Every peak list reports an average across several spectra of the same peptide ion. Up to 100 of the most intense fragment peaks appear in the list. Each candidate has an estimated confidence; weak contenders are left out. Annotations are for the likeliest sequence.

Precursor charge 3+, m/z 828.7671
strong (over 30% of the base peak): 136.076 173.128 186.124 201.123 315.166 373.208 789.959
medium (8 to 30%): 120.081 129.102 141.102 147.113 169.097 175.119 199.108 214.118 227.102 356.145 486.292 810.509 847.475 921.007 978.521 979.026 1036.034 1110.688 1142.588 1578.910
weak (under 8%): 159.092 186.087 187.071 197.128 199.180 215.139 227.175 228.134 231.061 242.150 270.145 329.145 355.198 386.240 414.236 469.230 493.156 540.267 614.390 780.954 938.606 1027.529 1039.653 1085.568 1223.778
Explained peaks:
y1 147.113
y3 373.208
y4 486.292
y5 614.390
y7 810.509
y8 938.606
y9 1039.653
y10 1110.688
y11 1223.778
y14 1578.910
y14++ 789.959
y15++ 847.475
y16++ 921.007
y17++ 978.521
y18++ 1036.034
y19++ 1085.568
y20++ 1142.588
b2 201.123
b3 315.166
b4 414.236
y1-H2O 129.102
y3-H2O 355.198
y14-H2O++ 780.954
y18-NH3++ 1027.529
a2 173.128
a4 386.240
int NV-CO 186.124
int PV 197.128
int PE-CO 199.108
int NV 214.118
int PE 227.102
int IN 228.134
int DD 231.061
int NVD 329.145
int PEE 356.145
int PEEL 469.230
int DDFD 493.156
int PEELA 540.267
immonium F 120.081
y17++ isotope 979.026
Peptide matches:
#1 SINVDDFDPEELATKPVKLPEK | confident
Elemental formula: C111H178N26O38; Matched intensity: 86%; Protein match: Acyl-coenzyme A dehydrogenase (fadE, Q47146); Location: 786-807; Order not fixed by the main ion series: S1-I2, P9-E11, P16-V17, P20-E21

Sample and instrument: Sample: Escherichia coli. Peptide fragmentation: HCD.